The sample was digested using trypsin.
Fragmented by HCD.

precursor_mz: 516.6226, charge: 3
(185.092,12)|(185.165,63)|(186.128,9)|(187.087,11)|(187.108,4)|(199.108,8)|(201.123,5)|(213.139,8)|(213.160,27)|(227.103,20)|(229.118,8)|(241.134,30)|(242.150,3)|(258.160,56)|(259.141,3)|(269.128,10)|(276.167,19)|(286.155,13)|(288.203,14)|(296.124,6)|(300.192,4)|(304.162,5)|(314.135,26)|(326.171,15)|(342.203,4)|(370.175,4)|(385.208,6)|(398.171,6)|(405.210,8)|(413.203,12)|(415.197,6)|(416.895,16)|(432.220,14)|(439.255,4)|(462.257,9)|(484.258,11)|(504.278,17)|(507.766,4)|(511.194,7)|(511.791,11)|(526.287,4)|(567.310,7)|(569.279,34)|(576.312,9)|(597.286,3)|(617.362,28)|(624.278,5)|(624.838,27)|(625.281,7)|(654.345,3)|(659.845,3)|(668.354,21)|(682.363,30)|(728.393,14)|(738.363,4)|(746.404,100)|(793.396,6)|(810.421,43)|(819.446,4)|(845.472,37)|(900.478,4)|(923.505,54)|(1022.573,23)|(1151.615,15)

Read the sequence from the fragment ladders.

For the precursor at m/z 516.6226 in charge state 3+, the neutral mass is 1546.846 Da.

y series, C-terminal end first, starting from the mass of water plus a proton (19.018):
y2 304.162: +285.144 = a gap (could be E + R, or V + W, in either order)
y3 432.220: +128.058 = Q
y4 569.279: +137.059 = H
y5 682.363: +113.084 = L/I
y6 810.421: +128.058 = Q
y7 923.505: +113.084 = L/I
y8 1022.573: +99.068 = V
y9 1151.615: +129.042 = E
MH+ - last y ion: 396.24 = a gap (residues unknown)

b ions, from the N-terminus, starting at a proton (1.007):
b2 213.160: +212.153 = a gap (could be L/I + V, in either order)
b3 300.192: +87.032 = S
b5 526.287: +226.095 = a gap (could be E + P, in either order)

Across the two ladders, b 300.192 to the complement of y 1151.615: 97.05 = P

The steps fix [212.153 Da]SPEVLQLHQ[285.144 Da], where a mass stands for residues that they leave open. Any L could be I.

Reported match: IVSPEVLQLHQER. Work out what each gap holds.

212.153 Da is IV, whose residues add up to 212.152.
285.144 Da is ER, whose residues add up to 285.144.
Calculated mass 1546.847 Da; observed 1546.846 Da.

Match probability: 99%
Ion assignments: internal SP at 185.092, a2 at 185.165, internal VS at 187.108, internal PE-CO at 199.108, internal EV-CO at 201.123, b2 at 213.160, internal PE at 227.103, internal EV at 229.118, internal LQ at 242.150, internal SPE-H2O at 296.124, b3 at 300.192, y2 at 304.162, internal SPE at 314.135, internal PEV at 326.171, internal EVL at 342.203, internal VSPE at 413.203, y3-NH3 at 415.197, y10³⁺ at 416.895, y3 at 432.220, internal PEVL at 439.255, y7²⁺ at 462.257, y8²⁺ at 511.791, b5 at 526.287, y9-H2O²⁺ at 567.310, y4 at 569.279, y9²⁺ at 576.312, y10²⁺ at 624.838, y11-NH3²⁺ at 659.845, y11²⁺ at 668.354, y5 at 682.363, y6-NH3 at 793.396, y6 at 810.421, y7 at 923.505, y8 at 1022.573, y9 at 1151.615
Looks chimeric with: WVELVETR (2+), giving y2 at 276.167, b2 at 286.155, y3 at 405.210, y4 at 504.278, y5 at 617.362, y6 at 746.404, y7 at 845.472